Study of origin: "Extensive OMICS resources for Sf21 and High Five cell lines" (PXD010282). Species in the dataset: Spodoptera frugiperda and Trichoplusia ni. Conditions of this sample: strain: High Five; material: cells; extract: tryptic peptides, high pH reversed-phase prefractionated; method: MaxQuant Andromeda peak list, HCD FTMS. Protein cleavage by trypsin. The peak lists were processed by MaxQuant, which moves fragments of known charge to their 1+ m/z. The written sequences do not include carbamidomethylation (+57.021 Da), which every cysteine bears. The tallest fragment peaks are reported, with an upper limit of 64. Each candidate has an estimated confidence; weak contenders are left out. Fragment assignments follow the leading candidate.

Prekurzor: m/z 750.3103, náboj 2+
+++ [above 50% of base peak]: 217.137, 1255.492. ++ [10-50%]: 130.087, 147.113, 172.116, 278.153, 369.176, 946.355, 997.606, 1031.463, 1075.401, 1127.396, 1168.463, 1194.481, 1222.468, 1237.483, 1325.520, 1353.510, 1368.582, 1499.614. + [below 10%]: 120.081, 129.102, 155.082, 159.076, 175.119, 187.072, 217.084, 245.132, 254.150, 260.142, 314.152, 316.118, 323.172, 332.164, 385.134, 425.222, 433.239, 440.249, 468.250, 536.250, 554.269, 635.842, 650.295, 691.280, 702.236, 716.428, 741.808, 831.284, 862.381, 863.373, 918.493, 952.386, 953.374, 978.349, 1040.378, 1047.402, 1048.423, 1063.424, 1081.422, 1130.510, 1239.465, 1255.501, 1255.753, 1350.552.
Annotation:
imm(F)	120.081
y1-H2O	129.102
y1-NH3	130.087
y1	147.113
int(SE)	217.084
a2	217.137
b2	245.132
y2-H2O	260.142
y2	278.153
b3-H2O	314.152
b3	332.164
y3	425.222
y4-H2O	536.250
y4	554.269
y5	691.280
b8	946.355
y7	952.386
a9	1047.402
y8-H2O	1063.424
b9	1075.401
y8	1081.422
y9	1168.463
a10	1194.481
b10	1222.468
y10-H2O	1237.483
y10	1255.492
a11	1325.520
y11-H2O	1350.552
b11	1353.510
y11	1368.582
prec	1499.614
Candidate peptides: {"MISSENFDEFMK and a sodium ion in place of a proton (+21.982 Da), position not fixed by the fragments": 0.90}
From protein: Fatty acid-binding protein, muscle (LOC113493519, A0A7E5VGA5)
Observed mass: 1498.606 Da